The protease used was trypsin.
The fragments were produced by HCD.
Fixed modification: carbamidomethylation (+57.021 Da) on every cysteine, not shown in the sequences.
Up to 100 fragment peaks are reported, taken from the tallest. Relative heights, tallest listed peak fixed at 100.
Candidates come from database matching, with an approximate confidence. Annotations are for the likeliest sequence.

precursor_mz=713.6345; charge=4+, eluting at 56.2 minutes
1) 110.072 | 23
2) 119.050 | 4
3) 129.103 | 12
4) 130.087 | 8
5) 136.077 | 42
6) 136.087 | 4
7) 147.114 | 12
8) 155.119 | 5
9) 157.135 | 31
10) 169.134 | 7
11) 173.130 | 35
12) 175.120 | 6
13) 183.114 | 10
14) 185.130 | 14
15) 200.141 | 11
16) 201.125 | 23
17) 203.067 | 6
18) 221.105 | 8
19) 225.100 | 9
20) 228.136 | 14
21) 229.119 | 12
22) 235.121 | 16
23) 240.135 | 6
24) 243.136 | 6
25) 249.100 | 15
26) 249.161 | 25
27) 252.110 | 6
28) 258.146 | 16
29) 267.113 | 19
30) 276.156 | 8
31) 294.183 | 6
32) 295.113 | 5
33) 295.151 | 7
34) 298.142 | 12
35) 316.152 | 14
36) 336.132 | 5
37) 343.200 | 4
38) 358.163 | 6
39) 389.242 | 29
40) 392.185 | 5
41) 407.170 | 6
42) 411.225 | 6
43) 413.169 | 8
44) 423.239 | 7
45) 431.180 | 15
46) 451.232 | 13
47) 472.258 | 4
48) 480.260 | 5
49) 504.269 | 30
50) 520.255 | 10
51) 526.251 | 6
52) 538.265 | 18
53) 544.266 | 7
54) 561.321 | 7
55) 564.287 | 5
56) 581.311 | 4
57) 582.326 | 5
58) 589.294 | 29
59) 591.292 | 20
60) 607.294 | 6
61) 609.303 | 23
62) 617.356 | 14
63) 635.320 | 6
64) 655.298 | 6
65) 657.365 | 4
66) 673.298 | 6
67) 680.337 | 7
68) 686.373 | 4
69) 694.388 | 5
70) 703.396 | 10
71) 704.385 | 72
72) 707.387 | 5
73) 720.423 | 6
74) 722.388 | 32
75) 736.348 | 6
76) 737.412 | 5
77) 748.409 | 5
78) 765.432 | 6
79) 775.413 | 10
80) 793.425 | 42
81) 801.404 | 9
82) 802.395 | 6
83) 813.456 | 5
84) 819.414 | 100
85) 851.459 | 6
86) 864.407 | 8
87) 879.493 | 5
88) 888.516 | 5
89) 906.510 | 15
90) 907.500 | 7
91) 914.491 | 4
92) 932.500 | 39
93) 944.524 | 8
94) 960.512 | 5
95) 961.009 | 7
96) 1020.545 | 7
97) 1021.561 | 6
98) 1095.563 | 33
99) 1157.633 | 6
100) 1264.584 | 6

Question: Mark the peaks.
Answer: 110.072 immonium H, 129.103 y1-H2O, 130.087 y1-NH3, 136.077 immonium Y, 147.114 y1, 157.135 a2, 173.130 internal SI-CO, 183.114 internal SI-H2O, 185.130 b2, 200.141 internal IN-CO, 201.125 internal SI, 203.067 internal DS, 225.100 internal HS, 228.136 internal IN, 229.119 internal ID, 243.136 internal LE, 252.110 internal NH, 258.146 y2-H2O, 276.156 y2, 295.113 internal MY, 298.142 internal IDS-H2O, 316.152 internal IDS, 343.200 internal SALA, 358.163 internal DLE, 389.242 y3, 392.185 internal YID, 423.239 a4, 431.180 internal DSID, 451.232 b4, 472.258 internal LNLM, 504.269 y4, 520.255 b5-H2O, 538.265 b5, 581.311 a6, 591.292 b6-H2O, 609.303 b6, 617.356 y5, 686.373 y6-H2O, 694.388 a7, 704.385 y6, 722.388 b7, 748.409 y19 3+, 765.432 a8, 775.413 b8-H2O, 793.425 b8, 801.404 y7-H2O, 802.395 y7-NH3, 819.414 y7, 906.510 b9, 914.491 y8-H2O, 932.500 y8, 960.512 b17 2+, 961.009 b17 2+ iso1, 1020.545 b10, 1095.563 y9, 1157.633 y20 2+

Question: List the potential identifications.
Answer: ALEHSALAINHKLNLMYIDSIDLEK
How sure: secure